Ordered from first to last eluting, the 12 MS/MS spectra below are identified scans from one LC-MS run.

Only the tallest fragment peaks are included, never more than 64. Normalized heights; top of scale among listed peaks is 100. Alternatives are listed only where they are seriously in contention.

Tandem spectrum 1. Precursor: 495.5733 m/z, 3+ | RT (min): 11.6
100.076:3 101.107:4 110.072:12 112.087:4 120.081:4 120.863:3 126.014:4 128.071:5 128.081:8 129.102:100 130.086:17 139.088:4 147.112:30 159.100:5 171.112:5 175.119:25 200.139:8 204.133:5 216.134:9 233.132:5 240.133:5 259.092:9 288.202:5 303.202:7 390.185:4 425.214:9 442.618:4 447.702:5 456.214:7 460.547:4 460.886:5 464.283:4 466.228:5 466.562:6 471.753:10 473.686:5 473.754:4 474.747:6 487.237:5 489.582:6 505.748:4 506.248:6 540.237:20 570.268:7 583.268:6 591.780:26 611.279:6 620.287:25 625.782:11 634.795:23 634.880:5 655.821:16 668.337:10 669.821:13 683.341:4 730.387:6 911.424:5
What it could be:
#1 SKEEVNEKDSYR with an M+1 precursor (prob. 0.99)
Explained intensity: 29%
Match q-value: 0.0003
Observed mass: 1483.698 Da (M+1 peak)
Stretches of unproven order: N6-E7, S10-Y11
Peak assignments: 175.119 [y1], 634.795 [y10^2+], 540.237 [y4], 625.782 [y10-H2O^2+], 668.337 [y5], 425.214 [y3], 216.134 [b2], 456.214 [y7^2+], 570.268 [y9^2+], 506.248 [y8^2+ 13C], 466.562 [y11^3+ 13C], 911.424 [y7], 466.228 [y11^3+], 447.702 [y7-NH3^2+], 505.748 [y8^2+], 112.087 [immonium R-NH3], 101.107 [immonium K], 390.185 [y6-H2O^2+]

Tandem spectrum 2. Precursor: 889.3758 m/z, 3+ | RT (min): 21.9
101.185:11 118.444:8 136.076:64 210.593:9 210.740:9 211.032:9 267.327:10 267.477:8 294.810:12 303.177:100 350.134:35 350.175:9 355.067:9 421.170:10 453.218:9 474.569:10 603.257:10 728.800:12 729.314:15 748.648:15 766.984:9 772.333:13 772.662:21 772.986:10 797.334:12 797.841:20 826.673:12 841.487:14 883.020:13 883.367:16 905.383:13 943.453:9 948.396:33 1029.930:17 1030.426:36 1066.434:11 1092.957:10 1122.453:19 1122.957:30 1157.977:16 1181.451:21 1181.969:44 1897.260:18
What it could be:
#1 DAYAGQYSSQHGGHGEDRGSEGDQR with an M+2 precursor (prob. 0.90)
Explained intensity: 57%
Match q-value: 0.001
Observed mass: 2665.106 Da (M+2 peak)
Stretches of unproven order: D1-Y3, G5-Q6, S8-Q10, G12-H14, G15-D23, Q24-R25
Peak assignments: 303.177 [y2], 136.076 [immonium Y], 1030.426 [y19^2+ 13C], 350.134 [b3], 948.396 [y18^2+], 1122.957 [y21^2+ 13C], 1181.451 [b23^2+], 797.841 [y15^2+ 13C], 1122.453 [y21^2+], 1029.930 [y19^2+], 1157.977 [y22^2+], 883.020 [prec-NH3^3+], 797.334 [y15^2+], 728.800 [y14^2+], 603.257 [y11^2+], 421.170 [b4]

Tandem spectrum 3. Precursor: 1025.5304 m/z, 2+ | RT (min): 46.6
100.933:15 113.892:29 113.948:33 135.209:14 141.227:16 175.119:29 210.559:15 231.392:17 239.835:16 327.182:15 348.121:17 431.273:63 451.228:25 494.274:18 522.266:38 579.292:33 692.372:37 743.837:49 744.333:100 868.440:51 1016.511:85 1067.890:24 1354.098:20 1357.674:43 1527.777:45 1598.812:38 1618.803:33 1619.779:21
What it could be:
#1 ALEHAGLGGENLNQVDKQR with an M+1 precursor (prob. 0.90)
Explained intensity: 57%
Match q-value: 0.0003
Observed mass: 2049.046 Da (M+1 peak)
Stretches of unproven order: A1-E3, G8-D16, K17-Q18
Peak assignments: 1016.511 [prec-NH3^2+], 431.273 [y3], 868.440 [y16^2+], 1527.777 [y14], 1357.674 [y12], 1598.812 [y15], 522.266 [b5], 692.372 [b7], 579.292 [b6], 1618.803 [b16], 175.119 [y1], 451.228 [b4], 494.274 [a5]

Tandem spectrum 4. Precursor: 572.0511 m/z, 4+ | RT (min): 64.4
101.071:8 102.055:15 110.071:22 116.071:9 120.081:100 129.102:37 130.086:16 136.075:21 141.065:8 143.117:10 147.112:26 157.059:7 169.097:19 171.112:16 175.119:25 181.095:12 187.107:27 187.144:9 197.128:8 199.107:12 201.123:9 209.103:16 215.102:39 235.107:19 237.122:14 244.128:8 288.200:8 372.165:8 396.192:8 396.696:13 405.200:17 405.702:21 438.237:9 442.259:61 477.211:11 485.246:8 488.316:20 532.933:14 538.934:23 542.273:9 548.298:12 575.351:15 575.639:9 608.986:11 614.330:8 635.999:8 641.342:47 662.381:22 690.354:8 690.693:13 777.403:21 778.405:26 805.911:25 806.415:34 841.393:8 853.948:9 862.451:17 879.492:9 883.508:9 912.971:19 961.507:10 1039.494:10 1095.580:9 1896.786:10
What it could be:
#1 VDFPTLGSEKNPDLRPQQNK with an M+2 precursor (prob. 0.99)
Explained intensity: 57%
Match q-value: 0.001
Observed mass: 2284.175 Da (M+2 peak)
Stretches of unproven order: V1-D2, S8-N11, P12-D13, L14-R15, P16-N19
Peak assignments: 120.081 [immonium F], 442.259 [y7^2+], 641.342 [y17^3+], 215.102 [b2], 129.102 [y1-H2O], 806.415 [y14^2+ 13C], 187.107 [a2], 147.112 [y1], 805.911 [y14^2+], 777.403 [y13^2+], 912.971 [y16^2+], 862.451 [y15^2+], 130.086 [y1-NH3], 171.112 [int LG], 102.055 [immonium E], 690.693 [y18^3+ 13C], 199.107 [int PT], 548.298 [y9^2+], 181.095 [int PT-H2O], 608.986 [y16^3+], 961.507 [y17^2+], 143.117 [int LG-CO], 883.508 [y7], 1095.580 [y9], 853.948 [y15-NH3^2+], 690.354 [y18^3+], 244.128 [y2-NH3], 101.071 [immonium Q], 614.330 [y5]

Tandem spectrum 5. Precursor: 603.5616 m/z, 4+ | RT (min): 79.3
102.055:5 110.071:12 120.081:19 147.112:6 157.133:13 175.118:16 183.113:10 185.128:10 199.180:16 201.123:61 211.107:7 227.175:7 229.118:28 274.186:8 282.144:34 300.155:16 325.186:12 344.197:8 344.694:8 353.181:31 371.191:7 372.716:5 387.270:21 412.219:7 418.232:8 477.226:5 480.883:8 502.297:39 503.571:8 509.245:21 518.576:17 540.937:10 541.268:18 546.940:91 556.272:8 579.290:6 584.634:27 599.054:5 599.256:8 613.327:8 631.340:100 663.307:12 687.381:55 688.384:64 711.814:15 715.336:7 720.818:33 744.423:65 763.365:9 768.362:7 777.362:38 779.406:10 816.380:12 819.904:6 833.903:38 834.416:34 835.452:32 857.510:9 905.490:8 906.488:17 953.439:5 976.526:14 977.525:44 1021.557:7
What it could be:
#1 NDRTDLTHEDKDLLIEDLVR with an M+1 precursor (prob. 0.99)
Explained intensity: 39%
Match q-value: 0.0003
Observed mass: 2410.217 Da (M+1 peak)
Stretches of unproven order: N1-L6, E9-D10
Peak assignments: 631.340 [y5], 744.423 [y6], 502.297 [y4], 833.903 [b14^2+], 777.362 [b13^2+], 720.818 [b12^2+], 387.270 [y3], 518.576 [b13^3+], 175.118 [y1], 711.814 [b12-H2O^2+], 816.380 [b7], 110.071 [immonium H], 663.307 [b11^2+], 857.510 [y7], 599.256 [b10^2+], 556.272 [b14^3+], 274.186 [y2], 613.327 [y5-H2O], 480.883 [b12^3+], 715.336 [b6], 768.362 [b13-H2O^2+], 102.055 [immonium E], 372.716 [y6^2+], 599.054 [prec-NH3^4+], 477.226 [b8^2+], 953.439 [b8]

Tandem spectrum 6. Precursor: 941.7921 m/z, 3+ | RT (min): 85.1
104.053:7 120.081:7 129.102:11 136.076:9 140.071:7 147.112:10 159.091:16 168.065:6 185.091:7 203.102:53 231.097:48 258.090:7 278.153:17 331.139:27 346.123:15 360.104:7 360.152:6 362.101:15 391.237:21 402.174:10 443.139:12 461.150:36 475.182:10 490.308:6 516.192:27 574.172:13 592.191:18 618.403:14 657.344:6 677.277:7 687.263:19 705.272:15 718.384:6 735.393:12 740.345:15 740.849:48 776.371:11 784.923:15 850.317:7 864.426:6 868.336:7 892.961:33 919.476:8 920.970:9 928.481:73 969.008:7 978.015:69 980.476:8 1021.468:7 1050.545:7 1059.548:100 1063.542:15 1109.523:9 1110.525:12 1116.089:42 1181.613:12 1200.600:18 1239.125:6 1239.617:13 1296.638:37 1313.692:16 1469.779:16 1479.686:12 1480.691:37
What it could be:
#1 TEDDMLYVASEVGVLHSNEDKVIMK with an M+1 precursor (prob. 0.99)
Explained intensity: 73%
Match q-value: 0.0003
Observed mass: 2822.354 Da (M+1 peak)
Stretches of unproven order: T1-E2, S10-E11, G13-V14, S17-D20
Peak assignments: 1059.548 [y19^2+], 928.481 [y17^2+], 978.015 [y18^2+], 203.102 [a2], 231.097 [b2], 1116.089 [y20^2+], 1296.638 [y23^2+], 461.150 [b4], 892.961 [y16^2+], 391.237 [y3], 687.263 [b6-H2O], 1200.600 [y10], 592.191 [b5], 278.153 [y2], 1469.779 [y13], 1313.692 [y11], 346.123 [b3], 705.272 [b6], 784.923 [y14^2+], 362.101 [int DDM], 1063.542 [y9], 618.403 [y5], 1239.617 [y22^2+ 13C], 1181.613 [y21^2+], 443.139 [b4-H2O], 735.393 [y13^2+], 129.102 [y1-H2O], 147.112 [y1], 475.182 [int DDML], 136.076 [immonium Y], 919.476 [y17-H2O^2+], 868.336 [b7], 1050.545 [y19-H2O^2+], 360.104 [int EDD], 104.053 [immonium M], 677.277 [a6], 969.008 [y18-H2O^2+], 657.344 [y11^2+], 490.308 [y4], 1239.125 [y22^2+]

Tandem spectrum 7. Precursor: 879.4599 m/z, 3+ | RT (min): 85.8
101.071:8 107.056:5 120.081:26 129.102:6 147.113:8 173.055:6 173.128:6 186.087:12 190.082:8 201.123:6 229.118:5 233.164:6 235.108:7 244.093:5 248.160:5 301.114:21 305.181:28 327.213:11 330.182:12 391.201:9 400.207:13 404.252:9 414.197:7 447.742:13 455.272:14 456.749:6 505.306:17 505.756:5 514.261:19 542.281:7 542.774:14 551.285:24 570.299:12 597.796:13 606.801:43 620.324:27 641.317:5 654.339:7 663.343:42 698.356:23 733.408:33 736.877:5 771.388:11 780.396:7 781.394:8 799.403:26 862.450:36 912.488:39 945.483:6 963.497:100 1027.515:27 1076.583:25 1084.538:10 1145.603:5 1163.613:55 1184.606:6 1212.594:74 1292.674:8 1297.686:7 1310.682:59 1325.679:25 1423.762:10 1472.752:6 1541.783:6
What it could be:
#1 RAVQDQTLDGQIFSITEIDTVGTK with an M+1 precursor (prob. 0.99)
Explained intensity: 91%
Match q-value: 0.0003
Observed mass: 2635.358 Da (M+1 peak)
Stretches of unproven order: R1-V3, D19-T20
Peak assignments: 963.497 [y9], 1212.594 [b11], 1310.682 [y12], 1163.613 [y11], 606.801 [b11^2+], 663.343 [b12^2+], 912.488 [b8], 862.450 [y8], 733.408 [y7], 305.181 [y3], 620.324 [y6], 1027.515 [b9], 799.403 [b7], 120.081 [immonium F], 1325.679 [b12], 1076.583 [y10], 698.356 [b6], 301.114 [int DGQ], 514.261 [b9^2+], 455.272 [b4], 542.774 [b10^2+], 597.796 [b11-H2O^2+], 400.207 [b7^2+], 447.742 [b8-H2O^2+], 570.299 [b5], 186.087 [int GQ], 327.213 [b3], 771.388 [b14-H2O^2+], 1084.538 [b10], 1423.762 [y13], 391.201 [b7-H2O^2+], 404.252 [y4], 781.394 [b7-H2O], 147.113 [y1], 1292.674 [y12-H2O], 101.071 [immonium Q], 414.197 [int AVQD], 780.396 [b14^2+], 1297.686 [a12], 235.108 [int FS], 654.339 [b12-H2O^2+], 129.102 [y1-H2O], 945.483 [y9-H2O], 173.055 [int DG], 1472.752 [b13], 456.749 [b8^2+], 201.123 [int SI], 1184.606 [a11], 173.128 [int SI-CO], 736.877 [b13^2+], 229.118 [int LD], 244.093 [int QD], 1145.603 [y11-H2O], 248.160 [y2]

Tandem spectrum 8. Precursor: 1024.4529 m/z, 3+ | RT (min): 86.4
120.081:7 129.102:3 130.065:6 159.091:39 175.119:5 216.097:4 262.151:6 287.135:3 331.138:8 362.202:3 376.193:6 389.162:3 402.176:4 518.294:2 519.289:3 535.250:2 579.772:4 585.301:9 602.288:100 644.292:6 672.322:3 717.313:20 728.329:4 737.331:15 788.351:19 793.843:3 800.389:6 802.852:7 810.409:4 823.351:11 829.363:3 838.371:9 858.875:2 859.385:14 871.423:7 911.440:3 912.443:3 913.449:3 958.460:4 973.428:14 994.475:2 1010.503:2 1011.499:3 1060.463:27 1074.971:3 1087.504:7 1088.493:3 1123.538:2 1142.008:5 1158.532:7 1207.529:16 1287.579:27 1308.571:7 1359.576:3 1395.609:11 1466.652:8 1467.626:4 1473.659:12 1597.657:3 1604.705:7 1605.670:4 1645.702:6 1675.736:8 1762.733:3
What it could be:
#1 DREALSQASEAEWMASTFSNAADPENSR with an M+1 precursor (prob. 0.99)
Explained intensity: 83%
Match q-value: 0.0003
Observed mass: 3070.337 Da (M+1 peak)
Stretches of unproven order: D1-L5, S6-Q7, P24-E25
Peak assignments: 602.288 [y5], 159.091 [immonium W], 1287.579 [b12], 1060.463 [y10], 717.313 [y6], 788.351 [y7], 1207.529 [y11], 737.331 [b13^2+], 973.428 [y9], 859.385 [y8], 1473.659 [b13], 1395.609 [y13], 838.371 [b15^2+], 585.301 [b5], 1675.736 [b15], 1466.652 [y14], 1087.504 [b10], 1308.571 [y12], 871.423 [b8], 120.081 [immonium F], 1604.705 [b14], 1158.532 [b11], 802.852 [b14^2+], 376.193 [y3], 262.151 [y2], 644.292 [b12^2+], 800.389 [b7], 175.119 [y1], 1142.008 [b21^2+], 579.772 [b11^2+], 728.329 [b13-H2O^2+], 958.460 [b9], 216.097 [int SQ], 287.135 [int SQA], 829.363 [b15-H2O^2+], 389.162 [int WMA], 793.843 [b14-H2O^2+], 535.250 [b10-H2O^2+]

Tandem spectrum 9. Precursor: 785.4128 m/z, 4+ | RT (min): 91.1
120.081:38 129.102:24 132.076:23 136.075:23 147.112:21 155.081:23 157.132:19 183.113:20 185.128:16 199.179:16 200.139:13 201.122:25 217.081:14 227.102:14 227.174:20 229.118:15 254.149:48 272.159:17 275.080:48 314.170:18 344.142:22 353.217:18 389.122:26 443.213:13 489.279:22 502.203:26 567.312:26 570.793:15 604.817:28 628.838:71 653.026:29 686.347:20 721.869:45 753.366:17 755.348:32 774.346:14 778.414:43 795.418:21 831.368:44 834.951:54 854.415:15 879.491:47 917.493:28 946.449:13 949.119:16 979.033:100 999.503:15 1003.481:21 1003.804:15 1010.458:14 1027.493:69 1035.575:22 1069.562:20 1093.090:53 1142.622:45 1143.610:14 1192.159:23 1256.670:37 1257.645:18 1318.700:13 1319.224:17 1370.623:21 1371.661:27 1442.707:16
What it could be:
#1 NC(+57.02)NLPGVVVDLPTVTKKDEDDILIWGVK with an M+1 precursor (prob. 0.90)
Explained intensity: 39%
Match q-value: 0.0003
Observed mass: 3137.622 Da (M+1 peak)
Stretches of unproven order: N1-C2, P5-V7, P12-I24, W25-V27
Peak assignments: 979.033 [y17^2+], 1093.090 [y19^2+], 254.149 [int PGV], 275.080 [b2], 879.491 [y24^3+], 1142.622 [y20^2+], 755.348 [b7], 653.026 [y17^3+], 502.203 [b4], 567.312 [int PGVVVD], 389.122 [b3], 129.102 [y1-H2O], 1192.159 [y21^2+], 489.279 [y4], 344.142 [int DDI], 1035.575 [y18^2+], 147.112 [y1], 353.217 [int PGVV], 314.170 [int VVD], 854.415 [b8]

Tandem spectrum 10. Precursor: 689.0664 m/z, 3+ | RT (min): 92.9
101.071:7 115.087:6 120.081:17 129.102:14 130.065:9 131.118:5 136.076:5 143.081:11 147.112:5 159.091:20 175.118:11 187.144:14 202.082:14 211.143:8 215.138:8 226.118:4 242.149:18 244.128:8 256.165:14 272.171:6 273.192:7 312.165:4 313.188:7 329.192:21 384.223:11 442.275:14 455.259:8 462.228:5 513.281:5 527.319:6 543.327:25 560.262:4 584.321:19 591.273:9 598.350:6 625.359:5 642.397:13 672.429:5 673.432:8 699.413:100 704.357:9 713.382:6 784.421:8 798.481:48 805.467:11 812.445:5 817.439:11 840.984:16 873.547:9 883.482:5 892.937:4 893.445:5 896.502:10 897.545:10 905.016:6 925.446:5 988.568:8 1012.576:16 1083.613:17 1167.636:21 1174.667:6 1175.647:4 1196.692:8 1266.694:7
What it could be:
#1 AALQAGIDKLADVVGVTLGPR with an M+1 precursor (prob. 0.99)
Explained intensity: 68%
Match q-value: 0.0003
Observed mass: 2064.177 Da (M+1 peak)
Stretches of unproven order: G6-I7, D8-K9
Peak assignments: 699.413 [y7], 798.481 [y8], 543.327 [y5], 1167.636 [b12], 329.192 [y3], 584.321 [b12^2+], 242.149 [int LQ], 1083.613 [y11], 840.984 [y17^2+], 1012.576 [y10], 187.144 [int TL-CO], 442.275 [y4], 256.165 [b3], 642.397 [y6], 805.467 [y16^2+], 175.118 [y1], 384.223 [b4], 143.081 [b2], 896.502 [y18-NH3^2+], 897.545 [y9], 244.128 [int DK], 1196.692 [y12], 455.259 [b5], 988.568 [y20-NH3^2+], 215.138 [int TL], 101.071 [immonium Q], 1266.694 [b13], 313.188 [y6-NH3^2+], 905.016 [y18^2+], 115.087 [a2], 272.171 [y2], 625.359 [b7], 312.165 [y3-NH3]

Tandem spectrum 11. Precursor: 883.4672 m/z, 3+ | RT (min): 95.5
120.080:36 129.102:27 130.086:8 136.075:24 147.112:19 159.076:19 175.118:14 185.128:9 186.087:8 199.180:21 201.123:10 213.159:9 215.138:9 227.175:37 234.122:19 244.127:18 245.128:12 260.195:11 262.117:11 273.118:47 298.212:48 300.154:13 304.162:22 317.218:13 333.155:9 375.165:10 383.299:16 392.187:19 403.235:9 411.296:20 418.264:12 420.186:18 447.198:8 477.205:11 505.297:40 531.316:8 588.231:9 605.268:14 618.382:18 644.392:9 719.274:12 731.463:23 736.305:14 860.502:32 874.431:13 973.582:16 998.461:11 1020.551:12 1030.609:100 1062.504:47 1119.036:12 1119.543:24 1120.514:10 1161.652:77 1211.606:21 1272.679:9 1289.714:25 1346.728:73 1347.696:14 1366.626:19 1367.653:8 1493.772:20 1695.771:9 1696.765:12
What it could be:
#1 ILALLGAGDKPMSDNMYNVLGDVIK with an M+1 precursor (prob. 0.90)
Explained intensity: 27%
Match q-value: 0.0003
Observed mass: 2647.380 Da (M+1 peak)
Stretches of unproven order: G6-A7, G8-V19, G21-V23
Peak assignments: 298.212 [b3], 1062.504 [y20^2+], 227.175 [b2], 129.102 [y1-H2O], 1119.543 [y21^2+ 13C], 136.075 [immonium Y], 199.180 [a2], 411.296 [b4], 147.112 [y1], 383.299 [a4], 1119.036 [y21^2+], 998.461 [y18^2+], 260.195 [y2], 644.392 [y6], 130.086 [y1-NH3], 186.087 [int GAG], 531.316 [y5]

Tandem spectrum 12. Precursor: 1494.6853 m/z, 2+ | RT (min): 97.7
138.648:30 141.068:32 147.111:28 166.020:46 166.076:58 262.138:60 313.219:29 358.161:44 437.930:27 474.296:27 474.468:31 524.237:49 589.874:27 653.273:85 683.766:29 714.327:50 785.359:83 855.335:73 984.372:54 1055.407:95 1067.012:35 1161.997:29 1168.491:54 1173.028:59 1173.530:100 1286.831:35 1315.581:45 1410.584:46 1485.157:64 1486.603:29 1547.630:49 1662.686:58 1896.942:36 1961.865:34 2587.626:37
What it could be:
#1 IEDAVDAAIQWLDHNQLAESDEFDDK with an M+1 precursor (prob. 0.99)
Explained intensity: 70%
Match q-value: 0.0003
Observed mass: 2987.356 Da (M+1 peak)
Stretches of unproven order: I1-D3, A4-D6, I9-Q10, W11-L12, N15-Q16, S20-D21, F23-D24
Peak assignments: 1173.530 [y20^2+ 13C], 1055.407 [y9], 653.273 [y5], 785.359 [b8], 855.335 [y7], 1485.157 [prec-H2O^2+], 262.138 [y2], 1173.028 [y20^2+], 1662.686 [y14], 1168.491 [y10], 984.372 [y8], 714.327 [b7], 524.237 [y4], 1547.630 [y13], 1410.584 [y12], 1315.581 [y23^2+], 358.161 [b3], 1067.012 [b19^2+], 1961.865 [y16], 147.111 [y1]

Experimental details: Source organism: Marchantia polymorpha. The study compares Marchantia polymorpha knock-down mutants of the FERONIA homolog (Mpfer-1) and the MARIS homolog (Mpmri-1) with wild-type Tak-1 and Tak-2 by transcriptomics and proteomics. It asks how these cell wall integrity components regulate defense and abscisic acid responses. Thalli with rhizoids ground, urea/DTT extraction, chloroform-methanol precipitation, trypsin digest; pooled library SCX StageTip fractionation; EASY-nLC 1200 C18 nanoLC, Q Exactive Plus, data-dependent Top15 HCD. Experimental condition: run type: fraction series; material: thallus with rhizoids; pooled conditions: Tak-1, Tak-2, Mpfer-1, Mpmri-1; extract: strong cation exchange fractionation; fraction: SCX fraction 8. Protein digestion was performed with trypsin. Acquisition details: instrument Q Exactive Plus, fragmentation HCD.